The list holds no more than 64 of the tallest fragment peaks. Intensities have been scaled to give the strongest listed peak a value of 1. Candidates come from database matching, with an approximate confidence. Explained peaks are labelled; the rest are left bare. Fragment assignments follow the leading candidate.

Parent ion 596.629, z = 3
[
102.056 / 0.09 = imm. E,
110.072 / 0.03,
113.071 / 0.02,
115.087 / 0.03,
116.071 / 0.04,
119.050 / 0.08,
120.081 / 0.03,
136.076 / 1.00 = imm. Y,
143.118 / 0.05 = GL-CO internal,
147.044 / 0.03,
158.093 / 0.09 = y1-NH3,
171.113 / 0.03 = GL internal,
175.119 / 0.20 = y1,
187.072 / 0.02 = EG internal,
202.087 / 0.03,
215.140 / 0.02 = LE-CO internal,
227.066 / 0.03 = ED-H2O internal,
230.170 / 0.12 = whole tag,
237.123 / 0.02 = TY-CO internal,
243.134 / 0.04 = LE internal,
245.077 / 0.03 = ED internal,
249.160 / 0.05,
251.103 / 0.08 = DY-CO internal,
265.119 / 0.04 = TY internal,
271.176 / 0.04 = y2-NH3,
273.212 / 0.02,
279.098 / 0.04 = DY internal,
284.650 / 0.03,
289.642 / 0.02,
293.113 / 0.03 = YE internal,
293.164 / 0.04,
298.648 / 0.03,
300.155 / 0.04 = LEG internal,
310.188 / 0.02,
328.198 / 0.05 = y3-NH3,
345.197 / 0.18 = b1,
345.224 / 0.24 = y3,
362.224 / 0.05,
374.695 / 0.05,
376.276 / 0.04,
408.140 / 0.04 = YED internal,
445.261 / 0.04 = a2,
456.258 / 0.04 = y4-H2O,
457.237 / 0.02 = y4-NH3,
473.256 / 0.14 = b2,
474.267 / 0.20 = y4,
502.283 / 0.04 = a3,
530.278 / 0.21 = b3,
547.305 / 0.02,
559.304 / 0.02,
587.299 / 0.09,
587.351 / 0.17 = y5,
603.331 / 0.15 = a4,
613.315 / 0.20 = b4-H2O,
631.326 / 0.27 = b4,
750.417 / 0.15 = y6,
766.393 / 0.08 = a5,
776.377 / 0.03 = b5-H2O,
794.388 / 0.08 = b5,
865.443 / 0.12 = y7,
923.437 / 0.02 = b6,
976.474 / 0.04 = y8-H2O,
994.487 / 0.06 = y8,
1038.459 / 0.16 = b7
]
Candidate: (tmt)-DQGTYEDYLEGLR, almost certain, 99%
Modifications: a TMT 6/10/11-plex tag on the N-terminus | Explained intensity: 86% | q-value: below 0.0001 | Order taken from the database: G11-L12

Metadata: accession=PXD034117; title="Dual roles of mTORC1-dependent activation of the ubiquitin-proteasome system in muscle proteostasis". In terms of species, the sample is from Mus musculus. Experimental condition: material: skeletal muscle. The protease here was trypsin. Note that the instrument was Q Exactive HF.